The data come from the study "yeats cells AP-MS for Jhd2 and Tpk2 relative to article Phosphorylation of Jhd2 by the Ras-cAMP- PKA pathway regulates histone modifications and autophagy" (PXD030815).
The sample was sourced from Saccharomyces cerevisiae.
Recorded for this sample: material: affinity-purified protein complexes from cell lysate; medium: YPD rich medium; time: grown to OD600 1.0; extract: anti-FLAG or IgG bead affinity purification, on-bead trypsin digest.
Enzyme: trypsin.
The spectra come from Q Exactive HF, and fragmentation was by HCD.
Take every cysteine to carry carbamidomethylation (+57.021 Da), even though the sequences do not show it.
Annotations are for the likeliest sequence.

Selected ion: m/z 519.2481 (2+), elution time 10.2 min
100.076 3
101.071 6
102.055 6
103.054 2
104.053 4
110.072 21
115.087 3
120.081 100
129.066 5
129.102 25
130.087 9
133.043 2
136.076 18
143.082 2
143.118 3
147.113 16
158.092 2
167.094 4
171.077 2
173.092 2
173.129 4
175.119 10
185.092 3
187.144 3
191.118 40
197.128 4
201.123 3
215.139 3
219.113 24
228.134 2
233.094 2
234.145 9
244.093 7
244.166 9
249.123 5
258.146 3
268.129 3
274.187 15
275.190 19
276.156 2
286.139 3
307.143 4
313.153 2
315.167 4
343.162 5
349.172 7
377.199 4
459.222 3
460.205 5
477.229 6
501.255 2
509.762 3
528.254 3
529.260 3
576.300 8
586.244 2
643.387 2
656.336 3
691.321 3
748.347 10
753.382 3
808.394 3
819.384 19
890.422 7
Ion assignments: y_1 = 147.113, y_2 = 234.145, y_3 = 349.172, y_4 = 477.229, y_5 = 576.300, y_6 = 691.321, y_7 = 748.347, y_8 = 819.384, y_9 = 890.422, b_2 = 219.113, y_1-H2O = 129.102, y_1-NH3 = 130.087, y_4-H2O = 459.222, y_4-NH3 = 460.205, a_2 = 191.118, internal AA-CO = 115.087, internal AG = 129.066, internal AA = 143.082, internal VQ = 228.134, internal QD = 244.093, internal DVQ = 343.162, imm Q = 101.071, imm F = 120.081
Suggested sequence: FAAGDVQDSK - 0.99
Precursor mass error: -0.9 ppm; Intensity explained: 62%; Cleavages seen: 9 of 9; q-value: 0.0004; Cleavage: one end was not made by the enzyme